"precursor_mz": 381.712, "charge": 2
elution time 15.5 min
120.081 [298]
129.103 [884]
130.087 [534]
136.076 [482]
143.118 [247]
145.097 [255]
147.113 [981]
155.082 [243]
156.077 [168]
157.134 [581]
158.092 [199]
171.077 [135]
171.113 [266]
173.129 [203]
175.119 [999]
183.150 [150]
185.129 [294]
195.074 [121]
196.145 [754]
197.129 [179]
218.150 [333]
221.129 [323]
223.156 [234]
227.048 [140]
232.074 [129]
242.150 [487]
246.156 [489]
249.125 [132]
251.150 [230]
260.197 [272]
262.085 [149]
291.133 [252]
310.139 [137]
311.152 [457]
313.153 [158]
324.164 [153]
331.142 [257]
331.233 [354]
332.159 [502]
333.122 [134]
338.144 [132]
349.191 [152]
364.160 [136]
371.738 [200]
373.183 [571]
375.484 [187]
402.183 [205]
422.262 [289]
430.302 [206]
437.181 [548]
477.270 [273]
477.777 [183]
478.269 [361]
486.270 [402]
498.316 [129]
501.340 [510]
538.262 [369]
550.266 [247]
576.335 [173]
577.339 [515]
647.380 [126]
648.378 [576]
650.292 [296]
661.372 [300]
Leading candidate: TC[Carbamidomethyl]AVAIK
Assignment confidence: tentative, 50%
Also possible: TC[Carbamidomethyl]AVALK (tentative, 50%)
These differ only by I and L, which have the same mass.
Precursor neutral mass: 761.409 Da
Ions assigned for the first candidate: y1-H2O at 129.10 | y1-NH3 at 130.09 | y1 at 147.11 | y2 at 260.20 | b2 at 262.09 | y3 at 331.23 | b3 at 333.12 | y4 at 430.30 | y5 at 501.34 | y6 at 661.37

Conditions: Taxonomy: Moorella thermoacetica ATCC 39073. Conditions of this sample: strain: ATCC 39073. The digestion used trypsin. The fragmentation method was HCD, and the measurements were made on Orbitrap Fusion Lumos.